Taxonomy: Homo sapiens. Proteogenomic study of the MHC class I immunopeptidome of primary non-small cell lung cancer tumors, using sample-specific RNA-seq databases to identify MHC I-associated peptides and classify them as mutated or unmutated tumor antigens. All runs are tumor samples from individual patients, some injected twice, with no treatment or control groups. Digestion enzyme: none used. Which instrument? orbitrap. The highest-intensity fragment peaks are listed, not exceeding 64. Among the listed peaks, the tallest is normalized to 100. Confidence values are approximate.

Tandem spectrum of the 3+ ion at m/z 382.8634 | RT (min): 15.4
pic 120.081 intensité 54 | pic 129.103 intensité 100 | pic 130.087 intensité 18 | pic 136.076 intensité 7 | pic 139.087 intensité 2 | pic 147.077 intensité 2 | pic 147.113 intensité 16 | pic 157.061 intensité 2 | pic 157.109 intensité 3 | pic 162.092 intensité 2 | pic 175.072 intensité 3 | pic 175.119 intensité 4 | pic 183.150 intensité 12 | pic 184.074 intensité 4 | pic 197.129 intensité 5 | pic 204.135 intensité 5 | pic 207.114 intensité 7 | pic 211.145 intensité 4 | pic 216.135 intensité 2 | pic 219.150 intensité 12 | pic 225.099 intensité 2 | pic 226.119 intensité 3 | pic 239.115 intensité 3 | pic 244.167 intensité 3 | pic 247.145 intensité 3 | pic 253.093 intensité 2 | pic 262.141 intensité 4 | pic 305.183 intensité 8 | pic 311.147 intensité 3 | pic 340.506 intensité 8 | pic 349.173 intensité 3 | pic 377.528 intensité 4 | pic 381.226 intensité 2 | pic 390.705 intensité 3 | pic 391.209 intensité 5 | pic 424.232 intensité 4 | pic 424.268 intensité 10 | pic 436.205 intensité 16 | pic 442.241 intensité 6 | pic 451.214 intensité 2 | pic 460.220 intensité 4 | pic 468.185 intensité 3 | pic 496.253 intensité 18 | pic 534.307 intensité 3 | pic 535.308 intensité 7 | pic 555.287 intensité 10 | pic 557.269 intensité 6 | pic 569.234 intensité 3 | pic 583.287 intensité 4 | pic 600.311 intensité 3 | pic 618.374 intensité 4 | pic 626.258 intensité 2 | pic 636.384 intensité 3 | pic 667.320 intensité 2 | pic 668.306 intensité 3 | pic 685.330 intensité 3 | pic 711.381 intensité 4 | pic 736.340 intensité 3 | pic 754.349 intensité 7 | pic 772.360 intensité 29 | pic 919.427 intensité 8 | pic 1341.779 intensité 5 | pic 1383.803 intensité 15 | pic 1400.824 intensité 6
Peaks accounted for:
* 147.113 = y1+ +K
* 262.141 = y2+ +D
* 349.173 = y3+ +S
* 436.205 = y4+ +S
* 381.226 = b3+ +(-17.03)-QLR
* 496.253 = b4+ +D
* 583.287 = b5+ +S
* 711.381 = b6+ +K
* 129.103 = y1-H2O+
* 130.087 = y1-NH3+
* 207.114 = b2-H2O+
* 390.705 = b7-H2O++
* 197.129 = a2+
* 555.287 = a5+
Proposed peptide: (-17.03)-QLRDSKSSDK
Posterior probability: 0.99
Mods: cyclisation to pyroglutamate on the N-terminus | Elemental formula: C46H79N15O19 | Monoisotopic mass: 1145.5677 Da | Precursor mass error: +0.6 ppm | Share of listed intensity explained: 41% | Cleavages seen: 7 of 9 | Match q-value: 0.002 | Observed mass: 1145.568 Da | Order not fixed by the main ion series: Q1-R3